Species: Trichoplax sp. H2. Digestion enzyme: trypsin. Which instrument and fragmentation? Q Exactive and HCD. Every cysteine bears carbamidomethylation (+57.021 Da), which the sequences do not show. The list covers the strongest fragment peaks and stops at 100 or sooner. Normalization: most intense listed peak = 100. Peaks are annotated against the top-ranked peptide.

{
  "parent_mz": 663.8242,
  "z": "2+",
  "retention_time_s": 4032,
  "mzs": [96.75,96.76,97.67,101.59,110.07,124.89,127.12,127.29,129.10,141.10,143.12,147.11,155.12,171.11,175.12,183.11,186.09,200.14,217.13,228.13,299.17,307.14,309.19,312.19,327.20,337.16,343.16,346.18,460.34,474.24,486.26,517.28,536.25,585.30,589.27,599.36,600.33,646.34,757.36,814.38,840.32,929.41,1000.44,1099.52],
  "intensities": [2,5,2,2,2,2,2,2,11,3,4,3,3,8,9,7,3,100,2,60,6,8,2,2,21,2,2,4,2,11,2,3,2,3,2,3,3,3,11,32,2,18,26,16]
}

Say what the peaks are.
  200.14 a2
  228.13 b2
  814.38 y8
  1000.44 y10
  327.20 b3
  929.41 y9
  1099.52 y11
  474.24 y4
  757.36 y7
  175.12 y1
  171.11 internal VA
  143.12 internal VA-CO
  346.18 y3
  589.27 y5
  309.19 b3-H2O

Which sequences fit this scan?
NIVADGPADQNGR
Probability: 0.99
Alternative assignments: -

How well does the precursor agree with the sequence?
We calculate m/z 663.8235, so the error is +1.1 ppm.